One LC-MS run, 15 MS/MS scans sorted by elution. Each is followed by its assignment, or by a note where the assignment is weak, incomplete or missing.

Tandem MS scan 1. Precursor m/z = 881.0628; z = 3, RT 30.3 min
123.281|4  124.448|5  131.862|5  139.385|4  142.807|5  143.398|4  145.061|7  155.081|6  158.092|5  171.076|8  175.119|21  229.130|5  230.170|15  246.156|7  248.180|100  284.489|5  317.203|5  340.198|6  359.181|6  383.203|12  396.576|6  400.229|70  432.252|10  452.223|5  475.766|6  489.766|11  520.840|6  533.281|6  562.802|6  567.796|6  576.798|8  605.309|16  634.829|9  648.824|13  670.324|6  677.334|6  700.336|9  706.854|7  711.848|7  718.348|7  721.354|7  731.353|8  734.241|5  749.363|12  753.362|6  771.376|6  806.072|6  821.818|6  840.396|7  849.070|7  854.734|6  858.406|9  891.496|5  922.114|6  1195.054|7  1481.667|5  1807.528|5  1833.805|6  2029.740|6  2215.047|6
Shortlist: no peptide assigned

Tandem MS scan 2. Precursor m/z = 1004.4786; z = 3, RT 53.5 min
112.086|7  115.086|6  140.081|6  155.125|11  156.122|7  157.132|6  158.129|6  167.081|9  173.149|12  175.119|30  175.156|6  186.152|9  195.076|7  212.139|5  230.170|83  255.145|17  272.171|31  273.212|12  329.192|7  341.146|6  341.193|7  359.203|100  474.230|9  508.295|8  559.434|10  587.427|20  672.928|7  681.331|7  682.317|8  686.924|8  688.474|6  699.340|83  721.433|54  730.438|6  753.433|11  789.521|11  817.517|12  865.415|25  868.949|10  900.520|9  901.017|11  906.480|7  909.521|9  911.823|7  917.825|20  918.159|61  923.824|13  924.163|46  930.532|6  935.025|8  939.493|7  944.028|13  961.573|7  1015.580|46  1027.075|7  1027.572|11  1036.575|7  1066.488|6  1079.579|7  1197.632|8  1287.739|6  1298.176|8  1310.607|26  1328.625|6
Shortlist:
1. [TMT6plex]-K[TMT6plex]TEM[Oxidation]DK[TMT6plex]S[Phospho]PFNSPS[Phospho]PQDSPR (prob. 95%)
Formula: C114[13C]12H204N29[15N]3O46P2S | Calculated monoisotopic mass: 3010.4117 Da | Matched intensity: 54% | From protein: Nuclear factor 1 C-type (NFIC, P08651)
Assignments: 359.203 y3, 699.340 y6, 230.170 whole tag, 1015.580 b5-CH4SO, 272.171 y2, 175.119 y1, 1310.607 y12-H3PO4, 865.415 y8-H3PO4, 587.427 b1, 255.145 y2-NH3, 817.517 b3, 753.433 b7-H3PO4++, 789.521 a3, 559.434 a1, 474.230 y4, 682.317 y6-NH3, 1079.579 b5, 681.331 y6-H2O, 112.086 Imm-R-NH3, 341.193 y3-H2O, 1066.488 y10-H3PO4, 341.146 internal PQD, 688.474 b2

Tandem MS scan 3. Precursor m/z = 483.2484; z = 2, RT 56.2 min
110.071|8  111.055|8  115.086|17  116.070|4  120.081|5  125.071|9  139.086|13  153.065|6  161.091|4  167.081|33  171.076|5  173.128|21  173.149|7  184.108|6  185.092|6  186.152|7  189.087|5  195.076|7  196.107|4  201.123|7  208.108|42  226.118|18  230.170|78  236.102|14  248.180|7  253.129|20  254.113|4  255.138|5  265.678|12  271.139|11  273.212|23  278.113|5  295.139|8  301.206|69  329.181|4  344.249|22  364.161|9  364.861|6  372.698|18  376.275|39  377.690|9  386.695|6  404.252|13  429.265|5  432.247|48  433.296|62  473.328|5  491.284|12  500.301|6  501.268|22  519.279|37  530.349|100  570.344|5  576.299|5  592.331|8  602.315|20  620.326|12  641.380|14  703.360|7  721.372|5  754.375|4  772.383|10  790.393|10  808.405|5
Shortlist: no confident match

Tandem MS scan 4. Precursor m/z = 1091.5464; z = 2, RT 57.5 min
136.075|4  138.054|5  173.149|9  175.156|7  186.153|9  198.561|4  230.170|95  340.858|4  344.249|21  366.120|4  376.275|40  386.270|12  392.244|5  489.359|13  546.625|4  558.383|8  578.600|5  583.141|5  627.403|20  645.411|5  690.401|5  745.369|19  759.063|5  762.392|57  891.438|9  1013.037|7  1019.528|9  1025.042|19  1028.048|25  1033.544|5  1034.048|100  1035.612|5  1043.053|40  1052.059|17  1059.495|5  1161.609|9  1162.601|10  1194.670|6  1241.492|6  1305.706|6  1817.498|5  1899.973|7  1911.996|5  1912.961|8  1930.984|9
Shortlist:
1. [TMT6plex]-RSSSDEQGLSYSS[Phospho]LK[TMT6plex] (prob. 70%)
2. [TMT6plex]-RSSSDEQGLSYS[Phospho]SLK[TMT6plex] (prob. 20%)
3. [TMT6plex]-RSSSDEQGLS[Phospho]YSSLK[TMT6plex] (prob. 5%)
Localization is not certain.
From protein: Interleukin-1 receptor accessory protein (IL1RAP, Q9NPH3)
Assignments, assuming the first: 230.170 whole tag, 762.392 b5, 376.275 y1, 745.369 b5-NH3, 489.359 y2, 386.270 b1, 891.438 b6, 558.383 y3-H3PO4, 1059.495 b8-NH3, 645.411 y4-H3PO4, 136.075 Imm-Y

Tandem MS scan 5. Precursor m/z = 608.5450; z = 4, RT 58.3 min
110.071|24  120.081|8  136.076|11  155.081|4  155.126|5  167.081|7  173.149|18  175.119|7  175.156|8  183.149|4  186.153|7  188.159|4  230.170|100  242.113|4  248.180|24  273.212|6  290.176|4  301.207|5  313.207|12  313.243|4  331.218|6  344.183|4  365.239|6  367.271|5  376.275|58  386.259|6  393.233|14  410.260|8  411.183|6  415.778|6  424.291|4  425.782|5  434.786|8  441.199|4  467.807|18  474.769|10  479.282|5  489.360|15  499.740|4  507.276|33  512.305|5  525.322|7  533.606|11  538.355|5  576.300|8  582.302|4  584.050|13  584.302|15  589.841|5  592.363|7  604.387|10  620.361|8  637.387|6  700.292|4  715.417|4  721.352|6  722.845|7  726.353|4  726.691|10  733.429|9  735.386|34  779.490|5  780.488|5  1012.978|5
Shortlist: no peptide assigned

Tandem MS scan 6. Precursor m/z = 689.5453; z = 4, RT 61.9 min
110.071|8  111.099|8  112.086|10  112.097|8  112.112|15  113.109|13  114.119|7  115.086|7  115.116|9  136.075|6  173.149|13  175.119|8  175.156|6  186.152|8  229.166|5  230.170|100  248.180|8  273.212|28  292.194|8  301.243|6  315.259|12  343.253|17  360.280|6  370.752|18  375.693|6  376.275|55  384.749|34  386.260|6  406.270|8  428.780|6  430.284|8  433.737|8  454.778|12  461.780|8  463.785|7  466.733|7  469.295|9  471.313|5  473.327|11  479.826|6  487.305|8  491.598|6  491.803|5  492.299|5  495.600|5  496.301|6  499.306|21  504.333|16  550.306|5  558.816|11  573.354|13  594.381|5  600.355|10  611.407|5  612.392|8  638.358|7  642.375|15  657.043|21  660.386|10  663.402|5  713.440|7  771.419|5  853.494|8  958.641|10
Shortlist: no reliable match

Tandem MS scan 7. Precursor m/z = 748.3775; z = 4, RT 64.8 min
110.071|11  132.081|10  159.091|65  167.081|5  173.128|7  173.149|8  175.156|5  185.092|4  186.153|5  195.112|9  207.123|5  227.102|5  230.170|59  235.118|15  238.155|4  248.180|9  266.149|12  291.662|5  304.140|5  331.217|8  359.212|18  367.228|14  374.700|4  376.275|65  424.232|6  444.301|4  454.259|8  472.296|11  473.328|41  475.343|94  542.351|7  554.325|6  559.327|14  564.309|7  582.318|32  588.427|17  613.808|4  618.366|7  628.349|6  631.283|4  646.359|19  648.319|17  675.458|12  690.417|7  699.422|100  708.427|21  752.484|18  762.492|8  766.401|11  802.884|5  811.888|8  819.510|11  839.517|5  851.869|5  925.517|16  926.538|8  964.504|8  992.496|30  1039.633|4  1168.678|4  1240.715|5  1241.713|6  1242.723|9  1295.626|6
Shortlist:
1. [TMT6plex]-HSQPSPEPHS[Phospho]PTEPPAWGSSIVK[TMT6plex] (prob. 95%)
Formula: C125[13C]8H203N32[15N]2O42P | Calculated monoisotopic mass: 2989.4741 Da | Matched intensity: 58% | From protein: DENN domain-containing protein 4C (DENND4C, Q5VZ89)
Assignments: 475.343 y2, 376.275 y1, 159.091 Imm-W, 230.170 whole tag, 582.318 b3, 992.496 b7, 588.427 y3, 648.319 b10-H3PO4++, 235.118 internal PH, 367.228 b1, 266.149 internal PPA, 675.458 y4, 819.510 y6, 110.071 Imm-H, 766.401 b5, 195.112 internal PP, 811.888 b13-H3PO4++, 454.259 b2, 964.504 a7, 762.492 y5, 564.309 b3-H2O, 1295.626 b10-H3PO4, 554.325 a3, 291.662 b3++, 227.102 internal PE, 207.123 internal PH-CO, 167.081 internal PS-H2O, 851.869 b13-H2O++, 374.700 b5-H2O++, 613.808 b9++, 185.092 internal PS

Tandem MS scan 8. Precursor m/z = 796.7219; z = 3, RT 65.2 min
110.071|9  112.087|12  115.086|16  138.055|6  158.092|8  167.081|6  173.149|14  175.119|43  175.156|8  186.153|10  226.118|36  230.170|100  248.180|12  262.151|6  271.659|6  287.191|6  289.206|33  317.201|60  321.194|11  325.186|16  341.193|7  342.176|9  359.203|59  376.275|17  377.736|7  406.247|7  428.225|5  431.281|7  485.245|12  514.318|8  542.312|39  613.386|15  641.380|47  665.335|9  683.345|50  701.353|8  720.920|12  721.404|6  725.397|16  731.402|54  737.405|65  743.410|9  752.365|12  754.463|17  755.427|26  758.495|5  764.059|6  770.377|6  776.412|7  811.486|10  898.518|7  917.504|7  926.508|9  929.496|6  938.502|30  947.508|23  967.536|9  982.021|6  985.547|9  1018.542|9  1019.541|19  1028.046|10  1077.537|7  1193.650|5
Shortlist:
1. [TMT6plex]-SPQVLGSSLSVRS[Phospho]PTGS[Phospho]PSR (prob. 85%)
2. [TMT6plex]-SPQVLGSSLS[Phospho]VRSPTGS[Phospho]PSR (prob. 10%)
Localization is not certain.
Formula: C91[13C]4H165N28[15N]O38P2 | Calculated monoisotopic mass: 2387.1450 Da | Matched intensity: 58% | From protein: B-cell CLL/lymphoma 9-like protein (BCL9L, Q86UU0)
Assignments, assuming the first: 230.170 whole tag, 317.201 b1, 359.203 y3, 683.345 y7-H3PO4, 641.380 b4, 175.119 y1, 542.312 b3, 226.118 internal PQ, 289.206 a1, 755.427 b13-H3PO4++, 754.463 b5, 325.186 internal PQV, 613.386 a4, 485.245 y5-H3PO4, 720.920 b12++, 112.087 Imm-R-NH3, 811.486 b6, 342.176 y3-NH3, 985.547 b8, 967.536 b8-H2O, 514.318 a3, 158.092 y1-NH3, 341.193 y3-H2O, 898.518 b7, 262.151 y2, 764.059 p-H3PO4+++, 428.225 y4-H3PO4

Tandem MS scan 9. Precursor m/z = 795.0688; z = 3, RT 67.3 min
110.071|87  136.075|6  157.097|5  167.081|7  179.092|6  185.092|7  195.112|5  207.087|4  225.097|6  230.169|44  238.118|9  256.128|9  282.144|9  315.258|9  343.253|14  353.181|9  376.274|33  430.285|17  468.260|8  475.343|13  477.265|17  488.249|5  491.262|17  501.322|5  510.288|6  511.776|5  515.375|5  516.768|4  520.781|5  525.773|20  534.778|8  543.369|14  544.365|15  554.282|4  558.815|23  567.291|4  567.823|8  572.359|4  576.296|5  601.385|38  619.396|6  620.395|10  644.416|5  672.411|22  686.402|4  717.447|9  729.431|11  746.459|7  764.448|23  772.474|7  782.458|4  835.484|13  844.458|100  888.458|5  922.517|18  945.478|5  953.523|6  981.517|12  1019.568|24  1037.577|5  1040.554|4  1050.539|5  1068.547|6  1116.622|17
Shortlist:
1. [TMT6plex]-LSLEGDHSTPPSAYGS[Phospho]VK[TMT6plex] (prob. 99%)
Formula: C96[13C]8H166N23[15N]2O36P | Calculated monoisotopic mass: 2382.1874 Da | Matched intensity: 84%
Assignments: 844.458 b6, 110.071 Imm-H, 230.169 whole tag, 601.385 y4-H3PO4, 376.274 y1, 1019.568 y8-H3PO4, 558.815 y9-H3PO4++, 764.448 y5-H3PO4, 672.411 b4, 525.773 b8-H2O++, 922.517 y7-H3PO4, 1116.622 y9-H3PO4, 430.285 b2, 491.262 b7++, 544.365 y3-H3PO4, 343.253 b1, 543.369 b3, 835.484 y6-H3PO4, 475.343 y2, 981.517 b7, 729.431 b5, 238.118 internal PSA-H2O, 256.128 internal PSA, 315.258 a1, 353.181 internal PPSA, 282.144 internal PPS, 534.778 b8++, 167.081 internal PS-H2O, 185.092 internal PS, 1068.547 b8, 510.288 y8-H3PO4++, 953.523 a7, 136.075 Imm-Y, 225.097 internal HS, 644.416 a4, 515.375 a3, 157.097 internal PS-CO, 576.296 b9-H2O++, 1050.539 b8-H2O, 195.112 internal PP, 207.087 internal HS-H2O, 1040.554 a8

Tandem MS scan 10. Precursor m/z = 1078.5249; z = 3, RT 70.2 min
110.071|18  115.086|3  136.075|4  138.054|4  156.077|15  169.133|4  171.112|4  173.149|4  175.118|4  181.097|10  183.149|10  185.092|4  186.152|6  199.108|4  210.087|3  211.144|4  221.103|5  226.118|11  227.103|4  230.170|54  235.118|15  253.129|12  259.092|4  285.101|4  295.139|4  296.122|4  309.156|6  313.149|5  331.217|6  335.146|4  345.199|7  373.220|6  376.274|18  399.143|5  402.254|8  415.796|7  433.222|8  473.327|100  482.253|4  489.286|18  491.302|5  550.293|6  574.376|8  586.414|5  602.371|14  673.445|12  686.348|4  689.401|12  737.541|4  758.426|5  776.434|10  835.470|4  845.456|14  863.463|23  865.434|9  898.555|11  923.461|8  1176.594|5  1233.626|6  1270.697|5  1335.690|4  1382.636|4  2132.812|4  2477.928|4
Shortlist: unknown

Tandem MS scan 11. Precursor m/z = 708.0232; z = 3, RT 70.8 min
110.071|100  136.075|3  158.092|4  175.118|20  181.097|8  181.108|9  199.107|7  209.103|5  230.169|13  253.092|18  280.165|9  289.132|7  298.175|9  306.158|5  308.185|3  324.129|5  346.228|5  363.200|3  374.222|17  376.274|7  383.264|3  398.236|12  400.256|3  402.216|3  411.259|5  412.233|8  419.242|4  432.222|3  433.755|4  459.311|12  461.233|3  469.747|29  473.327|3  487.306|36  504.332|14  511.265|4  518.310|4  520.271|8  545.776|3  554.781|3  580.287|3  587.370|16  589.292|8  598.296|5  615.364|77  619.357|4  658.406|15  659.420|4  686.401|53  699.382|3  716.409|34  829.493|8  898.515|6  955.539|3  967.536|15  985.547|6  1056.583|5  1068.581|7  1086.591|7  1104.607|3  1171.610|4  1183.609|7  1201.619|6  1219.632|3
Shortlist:
1. [TMT6plex]-GSLQAHDTSS[Phospho]LPTVIMR (prob. 45%)
2. [TMT6plex]-GSLQAHDTS[Phospho]SLPTVIMR (prob. 40%)
3. [TMT6plex]-GSLQAHDT[Phospho]SSLPTVIMR (prob. 10%)
Localization is not certain.
From protein: A-kinase anchor protein 13 (AKAP13, Q12802)
Assignments, assuming the first: 110.071 Imm-H, 615.364 b4, 686.401 b5, 487.306 b3, 716.409 y6, 469.747 b7++, 175.118 y1, 253.092 internal HD, 374.222 b2, 587.370 a4, 658.406 a5, 230.169 whole tag, 459.311 a3, 298.175 internal PTV, 280.165 internal PTV-H2O, 181.108 internal AH-CO, 520.271 b8++, 829.493 y7, 181.097 internal PT-H2O, 412.233 b6++, 1086.591 y10-H3PO4, 199.107 internal PT, 289.132 y2-NH3, 898.515 y8-H3PO4, 1201.619 y11-H3PO4, 985.547 y9-H3PO4, 306.158 y2, 324.129 internal AHD, 411.259 internal LPTV, 598.296 b10-H3PO4++, 346.228 a2, 209.103 internal AH, 419.242 y3, 511.265 b8-H2O++, 158.092 y1-NH3, 619.357 y5, 518.310 y4, 699.382 y6-NH3, 554.781 b9-H2O++, 461.233 b7-NH3++, 402.216 y3-NH3

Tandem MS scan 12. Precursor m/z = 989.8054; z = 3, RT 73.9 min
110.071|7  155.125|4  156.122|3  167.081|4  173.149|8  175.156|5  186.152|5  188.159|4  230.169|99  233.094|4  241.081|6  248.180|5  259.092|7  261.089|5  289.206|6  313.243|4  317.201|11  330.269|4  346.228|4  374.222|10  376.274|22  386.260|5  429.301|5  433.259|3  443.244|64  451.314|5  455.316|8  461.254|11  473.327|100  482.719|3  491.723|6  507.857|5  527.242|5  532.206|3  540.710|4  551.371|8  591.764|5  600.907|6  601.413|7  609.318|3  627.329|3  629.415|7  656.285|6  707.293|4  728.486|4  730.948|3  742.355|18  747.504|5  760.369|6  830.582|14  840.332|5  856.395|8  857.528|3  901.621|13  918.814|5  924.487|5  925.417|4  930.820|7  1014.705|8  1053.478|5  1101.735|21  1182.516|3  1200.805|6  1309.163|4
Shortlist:
1. [TMT6plex]-SGS[Phospho]PSDNS[Phospho]GAEEMEVSLAK[TMT6plex]PK[TMT6plex] (prob. 75%)
2. [TMT6plex]-SGSPS[Phospho]DNS[Phospho]GAEEMEVSLAK[TMT6plex]PK[TMT6plex] (prob. 25%)
Localization is not certain.
From protein: RAC-alpha serine/threonine-protein kinase (AKT1, P31749)
Assignments, assuming the first: 473.327 y2, 230.169 whole tag, 443.244 b3-H3PO4, 376.274 y1, 1101.735 y6, 742.355 b6-H3PO4, 830.582 y3, 901.621 y4, 317.201 b1, 374.222 b2, 551.371 y6++, 856.395 b7-H3PO4, 1014.705 y5, 455.316 y2-H2O, 601.413 y7++ isotope, 629.415 internal SLAK[TMT6plex], 259.092 internal EE, 289.206 a1, 1200.805 y7, 600.907 y7++, 241.081 internal EE-H2O, 429.301 internal AK[TMT6plex], 261.089 internal EM, 840.332 b6, 451.314 y4++, 507.857 y5++, 707.293 b5-H2O, 346.228 a2, 233.094 internal EM-CO, 730.948 y9++, 627.329 b5-H3PO4

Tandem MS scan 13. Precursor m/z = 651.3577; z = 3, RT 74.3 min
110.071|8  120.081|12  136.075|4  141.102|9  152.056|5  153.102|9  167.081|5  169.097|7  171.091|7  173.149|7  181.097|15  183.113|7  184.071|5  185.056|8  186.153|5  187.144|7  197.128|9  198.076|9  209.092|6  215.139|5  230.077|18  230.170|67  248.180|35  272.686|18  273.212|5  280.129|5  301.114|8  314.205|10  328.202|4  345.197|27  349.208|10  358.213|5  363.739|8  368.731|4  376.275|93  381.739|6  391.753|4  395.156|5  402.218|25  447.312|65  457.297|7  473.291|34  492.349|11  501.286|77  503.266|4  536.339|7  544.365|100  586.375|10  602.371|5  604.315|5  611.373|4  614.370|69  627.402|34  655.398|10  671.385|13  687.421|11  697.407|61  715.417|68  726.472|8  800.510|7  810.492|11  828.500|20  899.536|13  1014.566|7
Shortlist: no reliable match

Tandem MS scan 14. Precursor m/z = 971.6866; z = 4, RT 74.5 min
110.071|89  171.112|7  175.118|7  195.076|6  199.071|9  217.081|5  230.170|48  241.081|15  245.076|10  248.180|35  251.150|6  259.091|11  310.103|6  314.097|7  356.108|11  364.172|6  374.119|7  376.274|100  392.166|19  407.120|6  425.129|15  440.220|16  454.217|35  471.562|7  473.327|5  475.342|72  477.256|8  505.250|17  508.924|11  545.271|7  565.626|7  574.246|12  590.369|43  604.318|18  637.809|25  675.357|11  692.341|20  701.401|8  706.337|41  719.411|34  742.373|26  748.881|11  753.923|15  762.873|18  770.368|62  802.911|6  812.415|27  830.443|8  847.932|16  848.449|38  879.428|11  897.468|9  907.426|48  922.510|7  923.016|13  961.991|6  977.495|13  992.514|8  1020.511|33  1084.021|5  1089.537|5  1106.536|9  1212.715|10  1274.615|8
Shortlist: none found

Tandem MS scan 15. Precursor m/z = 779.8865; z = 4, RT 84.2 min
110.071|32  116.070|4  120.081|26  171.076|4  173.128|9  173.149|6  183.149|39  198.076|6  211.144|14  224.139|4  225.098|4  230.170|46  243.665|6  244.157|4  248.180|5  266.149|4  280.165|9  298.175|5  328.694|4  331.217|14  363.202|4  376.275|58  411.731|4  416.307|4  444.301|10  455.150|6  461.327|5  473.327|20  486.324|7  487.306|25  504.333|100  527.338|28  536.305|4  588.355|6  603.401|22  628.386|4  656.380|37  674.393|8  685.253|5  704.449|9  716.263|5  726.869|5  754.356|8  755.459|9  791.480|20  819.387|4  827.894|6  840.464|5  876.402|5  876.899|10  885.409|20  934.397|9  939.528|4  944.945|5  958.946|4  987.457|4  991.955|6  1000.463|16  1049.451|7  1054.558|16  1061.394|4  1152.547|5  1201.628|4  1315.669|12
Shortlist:
1. [TMT6plex]-TLT[Phospho]EPSVDFNHSDDFTPISTVQK[TMT6plex] (prob. 98%)
Formula: C129[13C]8H213N30[15N]2O48P | Calculated monoisotopic mass: 3115.5157 Da | Matched intensity: 77% | From protein: Rapamycin-insensitive companion of mTOR (RICTOR, Q6R327)
Assignments: 504.333 y2, 376.275 y1, 230.170 whole tag, 183.149 internal PI-CO, 656.380 b4-H3PO4, 110.071 Imm-H, 527.338 b3-H3PO4, 120.081 Imm-F, 487.306 y2-NH3, 603.401 y3, 791.480 y5, 885.409 b14-H3PO4++, 1054.558 b8-H3PO4, 211.144 internal PI, 331.217 b1, 1315.669 b10-H3PO4, 444.301 b2, 280.165 internal PIS-H2O, 934.397 b14++, 704.449 y4, 754.356 b4, 486.324 y2-H2O, 1049.451 b16-H2O++, 455.150 internal HSDD, 827.894 b13-H3PO4++, 840.464 b6-H3PO4, 298.175 internal PIS, 726.869 b11-H3PO4++, 244.157 y2-NH3++, 1201.628 b9-H3PO4, 416.307 a2, 225.098 internal HS, 939.528 b7-H3PO4, 958.946 b15-H3PO4++

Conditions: organism=Homo sapiens. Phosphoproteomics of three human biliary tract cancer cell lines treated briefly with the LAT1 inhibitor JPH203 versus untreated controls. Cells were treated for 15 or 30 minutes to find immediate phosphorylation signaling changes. Protease used: trypsin. Recorded on Q Exactive.